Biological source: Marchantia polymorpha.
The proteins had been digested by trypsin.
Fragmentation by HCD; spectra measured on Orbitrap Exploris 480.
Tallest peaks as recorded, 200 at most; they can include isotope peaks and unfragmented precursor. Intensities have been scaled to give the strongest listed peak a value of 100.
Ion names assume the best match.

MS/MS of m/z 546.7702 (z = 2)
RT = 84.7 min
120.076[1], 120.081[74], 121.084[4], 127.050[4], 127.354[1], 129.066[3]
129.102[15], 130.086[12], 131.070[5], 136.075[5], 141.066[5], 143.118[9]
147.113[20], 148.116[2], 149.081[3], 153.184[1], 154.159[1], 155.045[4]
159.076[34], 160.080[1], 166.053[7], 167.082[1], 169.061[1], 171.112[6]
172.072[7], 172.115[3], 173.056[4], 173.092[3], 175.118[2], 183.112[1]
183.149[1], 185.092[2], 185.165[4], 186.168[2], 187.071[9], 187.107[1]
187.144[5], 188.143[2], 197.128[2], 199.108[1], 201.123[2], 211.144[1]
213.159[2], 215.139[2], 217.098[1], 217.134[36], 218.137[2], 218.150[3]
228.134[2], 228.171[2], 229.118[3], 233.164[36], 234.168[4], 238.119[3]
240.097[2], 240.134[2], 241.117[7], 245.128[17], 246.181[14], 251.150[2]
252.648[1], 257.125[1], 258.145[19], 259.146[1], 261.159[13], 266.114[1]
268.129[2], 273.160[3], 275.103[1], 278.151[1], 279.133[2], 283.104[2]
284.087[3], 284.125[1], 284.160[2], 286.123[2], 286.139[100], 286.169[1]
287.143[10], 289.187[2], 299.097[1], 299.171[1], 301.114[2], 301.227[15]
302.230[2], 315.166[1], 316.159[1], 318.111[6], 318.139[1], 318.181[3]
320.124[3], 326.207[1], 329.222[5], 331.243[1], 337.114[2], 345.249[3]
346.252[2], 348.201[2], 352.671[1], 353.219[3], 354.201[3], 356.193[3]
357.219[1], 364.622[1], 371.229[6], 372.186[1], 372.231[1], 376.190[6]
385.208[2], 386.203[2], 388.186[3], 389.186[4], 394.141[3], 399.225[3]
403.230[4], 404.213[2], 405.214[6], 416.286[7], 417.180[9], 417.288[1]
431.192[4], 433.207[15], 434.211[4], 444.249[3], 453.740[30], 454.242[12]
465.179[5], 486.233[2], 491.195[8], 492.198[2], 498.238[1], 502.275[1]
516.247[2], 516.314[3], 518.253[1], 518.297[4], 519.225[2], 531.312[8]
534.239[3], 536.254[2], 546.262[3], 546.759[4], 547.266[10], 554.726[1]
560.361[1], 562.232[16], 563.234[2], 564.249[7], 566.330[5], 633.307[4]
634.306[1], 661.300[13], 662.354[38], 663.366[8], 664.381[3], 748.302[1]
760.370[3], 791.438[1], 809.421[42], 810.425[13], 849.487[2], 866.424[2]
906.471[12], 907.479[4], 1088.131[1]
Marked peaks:
- 147.113: y1
- 246.181: y2
- 345.249: y3
- 416.286: y4
- 531.312: y5
- 662.354: y6
- 809.421: y7
- 405.214: y7^2
- 906.471: y8
- 453.740: y8^2
- 187.071: b2
- 284.125: b3
- 431.192: b4
- 562.232: b5
- 748.302: b7
- 129.102: y1-H2O
- 130.086: y1-NH3
- 228.171: y2-H2O
- 169.061: b2-H2O
- 266.114: b3-H2O
- 159.076: a2
- 534.239: a5
- 286.139: int. DAV
- 318.111: int. MDA
- 385.208: int. DAVV
- 394.141: int. FMD
- 417.180: int. MDAV
- 465.179: int. FMDA
- 491.195: int. PFMD
- 661.300: int. PFMDAV
- 120.081: F immonium
- 121.084: F immonium iso1
- 148.116: y1 iso1
- 160.080: a2 iso1
- 287.143: int. DAV iso1
- 346.252: y3 iso1
- 417.288: y4 iso1
- 454.242: y8^2 iso1
- 492.198: int. PFMD iso1
- 563.234: b5 iso1
- 810.425: y7 iso1
- 907.479: y8 iso1
Assignment: DAPFMDAVVK
Assignment confidence: secure, 99%
Precursor error: -5.7 ppm; Explained intensity: 54%; Bonds covered: 8 of 9